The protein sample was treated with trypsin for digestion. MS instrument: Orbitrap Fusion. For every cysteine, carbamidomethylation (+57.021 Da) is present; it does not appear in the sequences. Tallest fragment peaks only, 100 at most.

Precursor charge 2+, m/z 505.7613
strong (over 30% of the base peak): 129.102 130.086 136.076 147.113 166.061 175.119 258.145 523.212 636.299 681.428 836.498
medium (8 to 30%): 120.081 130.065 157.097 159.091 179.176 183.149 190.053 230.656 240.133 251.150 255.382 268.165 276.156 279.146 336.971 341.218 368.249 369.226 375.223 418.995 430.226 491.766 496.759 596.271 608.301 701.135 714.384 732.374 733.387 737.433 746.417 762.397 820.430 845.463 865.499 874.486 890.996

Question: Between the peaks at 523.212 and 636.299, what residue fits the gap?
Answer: Peak-to-peak difference 113.087; matches leucine or isoleucine (L/I), residue mass 113.084.

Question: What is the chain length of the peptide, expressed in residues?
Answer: 8 residues in total.

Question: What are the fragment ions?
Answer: 147.113: y1+, 276.156: y2+, 375.223: y3+, 732.374: y6+, 845.463: y7+, 166.061: b1+, 279.146: b2+, 523.212: b4+, 636.299: b5+, 129.102: y1-H2O+, 130.086: y1-NH3+, 258.145: y2-H2O+, 251.150: a2+, 608.301: a5+, 496.759: parent-H2O++

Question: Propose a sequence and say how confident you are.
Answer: (fo)-HLEDIVEK
Assignment confidence: probable, 90%
Other possibilities: none

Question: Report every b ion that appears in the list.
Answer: b1, b2, b4 and b5.